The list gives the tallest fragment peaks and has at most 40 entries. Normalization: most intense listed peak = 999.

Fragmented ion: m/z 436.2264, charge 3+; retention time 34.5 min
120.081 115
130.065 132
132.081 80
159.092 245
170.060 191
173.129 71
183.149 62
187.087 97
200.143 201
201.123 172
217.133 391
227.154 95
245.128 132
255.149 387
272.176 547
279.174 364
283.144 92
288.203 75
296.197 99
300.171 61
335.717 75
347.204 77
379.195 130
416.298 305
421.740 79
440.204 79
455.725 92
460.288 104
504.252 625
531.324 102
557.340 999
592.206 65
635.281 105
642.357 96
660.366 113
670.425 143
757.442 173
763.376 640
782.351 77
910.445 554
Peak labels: 416.30 [y3], 531.32 [y4], 660.37 [y5], 763.38 [y6], 910.45 [y7], 455.73 [y7++], 504.25 [y8++], 300.17 [b2], 642.36 [y5-H2O], 272.18 [a2], 217.13 [internal PF-CO], 245.13 [internal PF], 592.21 [internal PFCED], 120.08 [immonium F], 159.09 [immonium W]
Matches: {"WLPFCEDLRK": "80%", "WLPFCEDIRK": "15%"}
Leucine and isoleucine cannot be told apart here.
Neutral mass: 1305.657 Da

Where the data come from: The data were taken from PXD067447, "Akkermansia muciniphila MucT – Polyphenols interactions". Origin (species): Akkermansia muciniphila ATCC BAA-835. The digesting enzyme was trypsin. The instrument was Orbitrap Exploris 480, and the fragmentation method was HCD.